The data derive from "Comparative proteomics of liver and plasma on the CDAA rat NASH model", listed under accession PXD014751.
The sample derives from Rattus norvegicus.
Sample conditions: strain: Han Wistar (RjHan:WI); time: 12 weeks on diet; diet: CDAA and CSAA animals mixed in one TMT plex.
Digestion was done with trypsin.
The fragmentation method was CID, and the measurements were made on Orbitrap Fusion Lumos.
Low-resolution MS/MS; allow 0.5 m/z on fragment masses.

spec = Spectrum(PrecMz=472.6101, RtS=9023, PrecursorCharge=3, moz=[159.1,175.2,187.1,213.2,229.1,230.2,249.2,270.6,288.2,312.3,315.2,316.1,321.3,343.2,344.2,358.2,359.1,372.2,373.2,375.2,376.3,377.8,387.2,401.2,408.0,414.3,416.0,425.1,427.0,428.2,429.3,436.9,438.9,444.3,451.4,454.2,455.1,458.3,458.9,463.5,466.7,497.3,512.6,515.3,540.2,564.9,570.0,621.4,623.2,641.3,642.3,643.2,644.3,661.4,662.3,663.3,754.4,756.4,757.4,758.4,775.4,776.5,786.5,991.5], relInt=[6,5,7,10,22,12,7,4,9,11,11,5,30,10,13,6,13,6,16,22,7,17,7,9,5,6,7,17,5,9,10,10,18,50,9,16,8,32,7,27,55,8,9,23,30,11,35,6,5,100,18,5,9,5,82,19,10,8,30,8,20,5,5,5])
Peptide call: (+229.16)-IATFITDHIR
Confidence in the match: high, 99%
Alternatives: n/a
Mods: a TMT 6/10/11-plex tag on the N-terminus | Molecular formula: C62[13C]4H107N16[15N]O17 | Theoretical neutral mass: 1414.8135 Da | Explained intensity: 59% | From protein: S-formylglutathione hydrolase (Esd, B0BNE5) | Organism: Rattus norvegicus | Termini: one end was not made by the enzyme
Peak annotations:
- y5, 641.3
- b4, 662.3
- precursor-H2O+++, 466.7
- b5-H2O, 757.4
- y4, 540.2
- y5++, 321.3
- b3, 515.3
- b5, 775.4
- b4 M+1, 663.3
- y5 M+1, 642.3
- b6++, 438.9
- y3, 425.1
- y6++, 377.8
- b8++, 564.9
- a1, 315.2
- y5-H2O++, 312.3
- b1, 343.2
- y6, 754.4
- y3++, 213.2
- y7++, 451.4
- b4-H2O, 644.3
- y2, 288.2
- b5-H2O M+1, 758.4
- b3-H2O, 497.3
- b9++, 621.4
- b2, 414.3
- b5 M+1, 776.5
- b7, 991.5
- y1, 175.2
- y4++, 270.6